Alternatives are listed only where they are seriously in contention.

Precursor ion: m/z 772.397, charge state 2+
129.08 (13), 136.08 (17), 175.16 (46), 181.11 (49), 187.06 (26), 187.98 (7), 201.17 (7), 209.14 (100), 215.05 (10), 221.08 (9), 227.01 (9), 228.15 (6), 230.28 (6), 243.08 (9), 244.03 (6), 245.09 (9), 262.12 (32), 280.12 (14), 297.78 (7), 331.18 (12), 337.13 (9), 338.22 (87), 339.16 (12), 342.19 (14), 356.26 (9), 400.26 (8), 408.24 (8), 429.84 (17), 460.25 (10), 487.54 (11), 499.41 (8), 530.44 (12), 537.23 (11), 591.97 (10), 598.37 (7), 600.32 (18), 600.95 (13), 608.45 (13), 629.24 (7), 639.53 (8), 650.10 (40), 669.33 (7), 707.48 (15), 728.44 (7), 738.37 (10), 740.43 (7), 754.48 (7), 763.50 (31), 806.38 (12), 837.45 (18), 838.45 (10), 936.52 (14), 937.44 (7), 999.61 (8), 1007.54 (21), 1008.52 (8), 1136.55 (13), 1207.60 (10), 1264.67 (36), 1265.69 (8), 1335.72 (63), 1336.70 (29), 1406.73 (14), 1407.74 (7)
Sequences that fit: {"HAAGAEAVVVSVDYR": 0.99}
Chemical formula: C67H106N20O22
Calculated monoisotopic mass: 1542.7791 Da
Share of listed intensity explained: 64%
Bond coverage: 11 of 14
Observed mass: 1542.779 Da
Residues the ladder does not order: V10-D13
Fragment assignments:
129.08 13 ?
136.08 17 imm. Y
175.16 46 y1
181.11 49 a2
187.06 26 ?
187.98 7 ?
201.17 7 ?
209.14 100 b2
215.05 10 ?
221.08 9 ?
227.01 9 ?
228.15 6 ?
230.28 6 ?
243.08 9 ?
244.03 6 ?
245.09 9 ?
262.12 32 b3-H2O
280.12 14 b3
297.78 7 ?
331.18 12 ?
337.13 9 b4
338.22 87 y2
339.16 12 ?
342.19 14 ?
356.26 9 ?
400.26 8 ?
408.24 8 b5
429.84 17 ?
460.25 10 ?
487.54 11 ?
499.41 8 ?
530.44 12 ?
537.23 11 b6
591.97 10 ?
598.37 7 ?
600.32 18 ?
600.95 13 ?
608.45 13 ?
629.24 7 ?
639.53 8 ?
650.10 40 ?
669.33 7 ?
707.48 15 b8
728.44 7 ?
738.37 10 y6
740.43 7 ?
754.48 7 ?
763.50 31 p-H2O(2+)
806.38 12 b9
837.45 18 y7
838.45 10 y7+i
936.52 14 y8
937.44 7 y8+i
999.61 8 ?
1007.54 21 y9
1008.52 8 y9+i
1136.55 13 y10
1207.60 10 y11
1264.67 36 y12
1265.69 8 y12+i
1335.72 63 y13
1336.70 29 y13+i
1406.73 14 y14
1407.74 7 y14+i

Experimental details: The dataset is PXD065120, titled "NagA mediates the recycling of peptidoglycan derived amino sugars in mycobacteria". Source organism: Mycolicibacterium smegmatis. Conditions of this sample: material: whole cells; medium: Middlebrook 7H9; time: mid-exponential phase (OD600 0.8); genotype: nagA deletion mutant. The proteins had been digested by trypsin. Analysis was carried out on Orbitrap Fusion. Fragment masses are of low resolution, good to about 0.5 m/z.